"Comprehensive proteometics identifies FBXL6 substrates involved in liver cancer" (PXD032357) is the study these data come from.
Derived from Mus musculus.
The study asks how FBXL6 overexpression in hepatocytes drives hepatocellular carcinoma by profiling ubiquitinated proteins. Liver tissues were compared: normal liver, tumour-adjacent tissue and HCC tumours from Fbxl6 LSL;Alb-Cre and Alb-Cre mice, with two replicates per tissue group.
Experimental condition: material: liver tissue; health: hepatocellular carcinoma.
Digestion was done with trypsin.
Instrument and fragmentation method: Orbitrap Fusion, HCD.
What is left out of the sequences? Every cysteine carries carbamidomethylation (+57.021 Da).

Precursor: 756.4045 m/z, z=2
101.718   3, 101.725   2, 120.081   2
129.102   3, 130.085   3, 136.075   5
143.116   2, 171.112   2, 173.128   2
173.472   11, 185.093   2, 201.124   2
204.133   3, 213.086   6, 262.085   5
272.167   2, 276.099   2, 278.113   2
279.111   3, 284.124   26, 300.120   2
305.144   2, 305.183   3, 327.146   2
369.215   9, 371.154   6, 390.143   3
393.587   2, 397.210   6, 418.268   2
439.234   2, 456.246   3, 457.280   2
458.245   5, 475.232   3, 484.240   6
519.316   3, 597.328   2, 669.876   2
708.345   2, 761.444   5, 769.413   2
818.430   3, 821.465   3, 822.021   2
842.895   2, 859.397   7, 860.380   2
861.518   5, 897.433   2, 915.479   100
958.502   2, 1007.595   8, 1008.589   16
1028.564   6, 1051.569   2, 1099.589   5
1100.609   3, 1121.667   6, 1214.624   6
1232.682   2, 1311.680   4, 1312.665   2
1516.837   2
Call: LSPDAIPGK(gg)WASR - 0.99
Mods: a diglycine remnant of ubiquitin on K9; Molecular formula: C67H106N20O20; Theoretical neutral mass: 1510.7892 Da; Error: +3.5 ppm; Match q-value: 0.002; Source protein: Fatty acid synthase (Fasn, P19096); Organism: Mus musculus; Order not fixed by the main ion series: L1-S2, G8-R13
Peak labels:
818.430	y6
915.479	y7
458.245	y7²⁺
1028.564	y8
1099.589	y9
1214.624	y10
1311.680	y11
201.124	b2
484.240	b5
597.328	b6
173.128	a2
456.246	a5
185.093	SP internal
213.086	PD internal
284.124	PDA internal
300.120	SPD internal
371.154	SPDA internal
397.210	PDAI internal